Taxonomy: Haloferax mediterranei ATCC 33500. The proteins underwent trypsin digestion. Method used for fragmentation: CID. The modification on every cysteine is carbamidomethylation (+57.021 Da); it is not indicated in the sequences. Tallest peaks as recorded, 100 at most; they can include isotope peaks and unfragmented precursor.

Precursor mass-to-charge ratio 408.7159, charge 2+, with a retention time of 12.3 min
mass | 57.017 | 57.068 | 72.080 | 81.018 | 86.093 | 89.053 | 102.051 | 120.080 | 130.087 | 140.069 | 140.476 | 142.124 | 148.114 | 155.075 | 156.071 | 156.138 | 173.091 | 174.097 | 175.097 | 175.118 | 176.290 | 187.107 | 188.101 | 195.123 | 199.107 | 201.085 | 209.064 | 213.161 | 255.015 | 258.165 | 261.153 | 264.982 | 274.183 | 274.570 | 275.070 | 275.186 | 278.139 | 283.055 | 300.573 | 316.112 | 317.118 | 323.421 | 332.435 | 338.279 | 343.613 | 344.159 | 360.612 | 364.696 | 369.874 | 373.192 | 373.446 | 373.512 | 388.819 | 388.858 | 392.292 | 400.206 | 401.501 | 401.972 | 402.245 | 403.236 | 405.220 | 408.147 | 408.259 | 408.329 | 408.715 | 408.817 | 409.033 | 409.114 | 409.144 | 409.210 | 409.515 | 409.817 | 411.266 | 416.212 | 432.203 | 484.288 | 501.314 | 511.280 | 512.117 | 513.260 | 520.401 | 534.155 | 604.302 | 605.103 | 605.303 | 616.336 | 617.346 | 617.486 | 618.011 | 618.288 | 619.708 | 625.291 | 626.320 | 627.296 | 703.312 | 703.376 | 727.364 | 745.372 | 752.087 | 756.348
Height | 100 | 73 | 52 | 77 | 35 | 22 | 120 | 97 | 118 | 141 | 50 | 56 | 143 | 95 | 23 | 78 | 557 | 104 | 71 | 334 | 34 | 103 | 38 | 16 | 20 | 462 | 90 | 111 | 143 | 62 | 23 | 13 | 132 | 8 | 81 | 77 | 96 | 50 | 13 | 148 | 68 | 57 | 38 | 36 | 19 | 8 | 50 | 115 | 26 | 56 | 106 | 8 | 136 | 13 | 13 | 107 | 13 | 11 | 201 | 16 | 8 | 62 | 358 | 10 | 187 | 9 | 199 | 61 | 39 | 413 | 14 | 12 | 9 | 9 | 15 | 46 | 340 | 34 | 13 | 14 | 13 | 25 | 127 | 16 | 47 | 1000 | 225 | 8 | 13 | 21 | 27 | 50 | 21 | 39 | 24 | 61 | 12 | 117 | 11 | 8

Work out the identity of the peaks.
175.118: y1 | 274.183: y2 | 402.245: y3 | 501.314: y4 | 616.336: y5 | 745.372: y6 | 373.192: y6^2 | 201.085: b2 | 316.112: b3 | 484.288: y4-NH3 | 727.364: y6-H2O | 625.291: b6-NH3 | 173.091: a2 | 400.206: prec-NH3^2 | 72.080: V immonium | 317.118: b3+i

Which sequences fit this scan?
- AEDVQVR, probability 90%